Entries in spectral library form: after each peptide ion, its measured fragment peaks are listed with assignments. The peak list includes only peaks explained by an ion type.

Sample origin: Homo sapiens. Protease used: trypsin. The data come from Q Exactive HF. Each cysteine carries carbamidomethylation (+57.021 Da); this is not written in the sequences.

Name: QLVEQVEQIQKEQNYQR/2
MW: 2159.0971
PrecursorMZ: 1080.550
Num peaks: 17
175.1173 13 y1
214.1534 14 a2
242.1485 27 b2
324.1877 12 b3-NH3
341.2165 20 b3
357.1762 19 int VEQ
708.3347 14 y5
837.3839 15 y6
910.4652 14 y14²⁺
954.4903 15 b8
965.4699 23 y7
1071.5502 48 parent-H2O²⁺
1072.0468 100 parent-NH3²⁺
1093.5370 27 y8
1463.7021 27 y11
1562.7844 18 y12
1819.8613 18 y14
Certainty: fairly high